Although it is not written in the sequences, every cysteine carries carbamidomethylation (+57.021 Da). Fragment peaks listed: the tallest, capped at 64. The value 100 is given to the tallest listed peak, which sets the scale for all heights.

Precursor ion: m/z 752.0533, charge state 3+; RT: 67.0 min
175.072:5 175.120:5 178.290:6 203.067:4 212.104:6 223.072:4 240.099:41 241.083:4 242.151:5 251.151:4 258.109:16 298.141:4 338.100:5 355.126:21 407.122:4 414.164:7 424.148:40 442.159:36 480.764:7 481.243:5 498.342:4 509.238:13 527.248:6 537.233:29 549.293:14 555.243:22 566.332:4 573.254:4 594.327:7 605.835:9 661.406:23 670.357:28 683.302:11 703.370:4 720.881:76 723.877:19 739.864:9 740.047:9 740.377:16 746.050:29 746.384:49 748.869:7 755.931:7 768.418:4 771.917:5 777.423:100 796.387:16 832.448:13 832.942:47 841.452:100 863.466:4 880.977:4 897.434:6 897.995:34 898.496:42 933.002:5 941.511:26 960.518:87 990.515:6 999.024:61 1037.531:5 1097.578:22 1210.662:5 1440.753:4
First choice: EQDSLQLTELHPSDYPLLR
Chance of being right: 0.99
Other candidates: none close
Modified residues: none | Elemental formula: C99H156N26O34 | Explained intensity: 83% | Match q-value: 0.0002 | Taxon: Escherichia coli | Observed mass: 2253.138 Da
Peak annotations:
int DS-CO	175.072
y1	175.120
int DS	203.067
b2-H2O	240.099
b2-NH3	241.083
int LQ	242.151
int LH	251.151
b2	258.109
b3-H2O	355.126
b4-H2O	442.159
y8^2	480.764
int TELH	481.243
y4	498.342
y9^2	549.293
b5-H2O	555.243
b5	573.254
y10^2	605.835
y5	661.406
y11^2	670.357
b6-H2O	683.302
y12^2	720.881
b13^2	739.864
p-H2O^3	746.050
p-NH3^3	746.384
y13-H2O^2	768.418
y13^2	777.423
b7-H2O	796.387
y14-H2O^2	832.448
y14-NH3^2	832.942
y14^2	841.452
y7	863.466
b8-H2O	897.434
y15^2	897.995
y15^2+i	898.496
y16-NH3^2	933.002
y16^2	941.511
y8	960.518
y17-NH3^2	990.515
y17^2	999.024
y9	1097.578
y10	1210.662
y12	1440.753

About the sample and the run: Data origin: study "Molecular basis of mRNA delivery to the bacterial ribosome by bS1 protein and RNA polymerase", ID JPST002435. Sample organism: Escherichia coli. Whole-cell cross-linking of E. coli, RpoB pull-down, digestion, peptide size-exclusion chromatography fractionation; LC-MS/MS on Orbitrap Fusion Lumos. Sample conditions: fraction: peptide SEC fraction 8. The digest was prepared with trypsin. Precursors were fragmented using HCD; instrument: Orbitrap Fusion Lumos.